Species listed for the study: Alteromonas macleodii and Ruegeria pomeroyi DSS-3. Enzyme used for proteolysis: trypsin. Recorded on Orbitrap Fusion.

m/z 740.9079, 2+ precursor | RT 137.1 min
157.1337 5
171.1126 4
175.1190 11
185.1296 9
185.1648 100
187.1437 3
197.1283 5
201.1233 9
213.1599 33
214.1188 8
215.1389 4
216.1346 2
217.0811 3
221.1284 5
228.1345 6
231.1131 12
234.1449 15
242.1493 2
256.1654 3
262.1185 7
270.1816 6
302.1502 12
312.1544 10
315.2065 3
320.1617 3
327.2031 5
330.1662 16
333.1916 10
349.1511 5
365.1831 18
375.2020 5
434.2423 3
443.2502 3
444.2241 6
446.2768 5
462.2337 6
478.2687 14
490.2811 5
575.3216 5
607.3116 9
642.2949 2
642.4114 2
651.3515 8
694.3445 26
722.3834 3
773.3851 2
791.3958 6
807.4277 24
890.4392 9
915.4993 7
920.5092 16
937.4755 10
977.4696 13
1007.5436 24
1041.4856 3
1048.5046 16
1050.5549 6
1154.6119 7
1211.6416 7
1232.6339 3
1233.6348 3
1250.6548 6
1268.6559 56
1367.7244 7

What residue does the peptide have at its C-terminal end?
K, lysine.

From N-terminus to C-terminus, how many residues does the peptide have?
Residue count: 14.

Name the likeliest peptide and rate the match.
IVGGFSLLSEIMSK
ID confidence: confident

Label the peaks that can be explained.
- 185.1648: a2
- 1268.6559: y12
- 213.1599: b2
- 694.3445: y6
- 807.4277: y7
- 1007.5436: y9
- 365.1831: y3
- 330.1662: LSE internal
- 920.5092: y8
- 234.1449: y2
- 478.2687: y4
- 312.1544: LSE-H2O internal
- 201.1233: SL internal
- 607.3116: y5
- 214.1188: VGG internal
- 1367.7244: y13
- 1154.6119: y10
- 262.1185: GGF internal
- 1211.6416: y11
- 1250.6548: y12-H2O
- 270.1816: b3
- 327.2031: b4
- 349.1511: GGFS internal
- 217.0811: SE internal
- 443.2502: LLSE internal
- 216.1346: y2-H2O

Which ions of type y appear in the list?
y2, y3, y4, y5, y6, y7, y8, y9, y10, y11, y12 and y13.